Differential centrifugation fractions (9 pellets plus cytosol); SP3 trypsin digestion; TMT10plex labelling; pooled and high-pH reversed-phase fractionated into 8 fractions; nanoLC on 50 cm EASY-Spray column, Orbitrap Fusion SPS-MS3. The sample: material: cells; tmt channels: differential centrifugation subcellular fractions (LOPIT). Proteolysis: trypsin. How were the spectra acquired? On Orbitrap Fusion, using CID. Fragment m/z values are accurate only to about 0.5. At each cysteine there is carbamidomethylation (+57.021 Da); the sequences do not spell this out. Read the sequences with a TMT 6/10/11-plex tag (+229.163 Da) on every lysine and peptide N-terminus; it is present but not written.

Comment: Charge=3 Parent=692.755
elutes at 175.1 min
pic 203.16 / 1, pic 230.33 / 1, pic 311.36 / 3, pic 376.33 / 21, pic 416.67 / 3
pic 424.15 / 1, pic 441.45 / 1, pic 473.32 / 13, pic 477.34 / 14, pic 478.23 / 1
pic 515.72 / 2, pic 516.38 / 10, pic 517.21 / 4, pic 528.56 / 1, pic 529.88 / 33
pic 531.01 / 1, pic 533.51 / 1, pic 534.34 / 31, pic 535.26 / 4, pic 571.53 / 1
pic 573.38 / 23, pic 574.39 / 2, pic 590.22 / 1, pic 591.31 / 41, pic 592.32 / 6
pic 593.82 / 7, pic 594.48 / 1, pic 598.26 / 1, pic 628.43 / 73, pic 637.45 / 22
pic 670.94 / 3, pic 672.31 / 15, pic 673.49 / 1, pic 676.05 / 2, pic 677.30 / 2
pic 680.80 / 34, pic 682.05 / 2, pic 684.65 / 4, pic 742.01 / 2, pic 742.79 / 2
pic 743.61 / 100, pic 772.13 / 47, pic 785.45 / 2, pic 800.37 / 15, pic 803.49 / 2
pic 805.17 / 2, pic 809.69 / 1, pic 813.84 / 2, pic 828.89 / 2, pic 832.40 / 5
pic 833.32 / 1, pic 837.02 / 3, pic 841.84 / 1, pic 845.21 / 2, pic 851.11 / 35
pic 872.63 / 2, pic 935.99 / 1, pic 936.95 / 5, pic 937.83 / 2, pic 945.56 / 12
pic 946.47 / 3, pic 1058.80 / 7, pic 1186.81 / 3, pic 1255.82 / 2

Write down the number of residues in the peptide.
The peptide has 16 residues.

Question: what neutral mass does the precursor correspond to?
It is 2075.243 Da, since (m/z − 1.00728) × 3 gives that value.

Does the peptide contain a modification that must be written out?
No, nothing to report.

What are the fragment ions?
376.33 is y1 | 477.34 is y2 | 534.34 is y3 | 591.31 is y4 | 803.49 is y6 | 832.40 is b6 | 945.56 is b7 | 473.32 is b7(2+) | 1058.80 is b8 | 529.88 is b8(2+) | 1186.81 is b9 | 593.82 is b9(2+) | 637.45 is b10(2+) | 743.61 is b12(2+) | 772.13 is b13(2+) | 800.37 is b14(2+) | 851.11 is b15(2+) | 516.38 is y3-18 | 573.38 is y4-18 | 672.31 is y5-18 | 785.45 is y6-18 | 1255.82 is b10-18 | 628.43 is b10-18(2+) | 478.23 is y2 isotope | 535.26 is y3 isotope | 592.32 is y4 isotope | 673.49 is y5-18 isotope | 833.32 is b6 isotope | 946.47 is b7 isotope

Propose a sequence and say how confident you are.
SVTPFALLQSLVGGTK (prob. 99%)

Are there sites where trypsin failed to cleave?
No, none.

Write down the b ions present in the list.
b6, b7, b8, b9, b10, b12, b13, b14 and b15.

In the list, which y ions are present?
y1, y2, y3, y4 and y6.

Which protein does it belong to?
Aminoacyl-histidine dipeptidase (PAPYR_4967, A0ABQ8UIW2), residues 247 to 262.